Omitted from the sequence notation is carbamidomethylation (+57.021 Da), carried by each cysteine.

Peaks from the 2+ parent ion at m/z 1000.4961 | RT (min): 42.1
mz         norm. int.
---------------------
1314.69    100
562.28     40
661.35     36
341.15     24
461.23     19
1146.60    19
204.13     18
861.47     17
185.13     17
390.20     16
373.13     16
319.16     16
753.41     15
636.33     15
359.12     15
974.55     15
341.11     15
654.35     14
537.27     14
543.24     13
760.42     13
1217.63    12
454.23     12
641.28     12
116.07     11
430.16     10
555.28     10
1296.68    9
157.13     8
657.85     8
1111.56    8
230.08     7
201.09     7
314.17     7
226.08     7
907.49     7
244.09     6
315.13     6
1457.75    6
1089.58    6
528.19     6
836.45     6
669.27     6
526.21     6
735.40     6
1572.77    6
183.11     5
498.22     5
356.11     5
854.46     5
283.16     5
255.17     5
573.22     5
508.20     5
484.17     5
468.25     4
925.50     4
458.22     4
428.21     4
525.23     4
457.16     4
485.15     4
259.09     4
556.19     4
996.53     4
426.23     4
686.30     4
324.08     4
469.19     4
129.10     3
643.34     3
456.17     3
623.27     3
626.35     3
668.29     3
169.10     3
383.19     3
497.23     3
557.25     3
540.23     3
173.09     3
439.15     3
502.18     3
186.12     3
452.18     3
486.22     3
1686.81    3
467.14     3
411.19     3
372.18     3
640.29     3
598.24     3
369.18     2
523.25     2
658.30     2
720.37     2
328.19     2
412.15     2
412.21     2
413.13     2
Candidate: LAENDQ[Deamidated]PAGDLTVITAADGK [likely, 65%]; else LAENDQ[Deamidated]PAGDLTIVTAADGK [unlikely, 15%]
Two adjacent residues could be the other way round.
Neutral mass: 1998.978 Da
Assigned peaks (best match): 204.13 (y2), 319.16 (y3), 390.20 (y4), 461.23 (y5), 562.28 (y6), 1457.75 (y15), 1572.77 (y16), 1686.81 (y17), 185.13 (b2), 314.17 (b3), 428.21 (b4), 543.24 (b5), 129.10 (y1-H2O), 186.12 (y2-H2O), 720.37 (y15-H2O++), 411.19 (b4-NH3), 525.23 (b5-H2O), 526.21 (b5-NH3), 157.13 (a2), 244.09 (int. AGD), 315.13 (int. AEN), 341.11 (int. END-H2O), 341.15 (int. PAGD), 359.12 (int. END), 430.16 (int. AEND), 454.23 (int. PAGDL), 456.17 (int. NDQ[Deamidated]P), 555.28 (int. PAGDLT)

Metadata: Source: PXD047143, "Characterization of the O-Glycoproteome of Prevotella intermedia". Sampled organism(s): Prevotella intermedia ATCC 25611 = DSM 20706. Experimental condition: strain: ATCC 25611. The proteins underwent trypsin digestion. These spectra were measured on Orbitrap Fusion Lumos.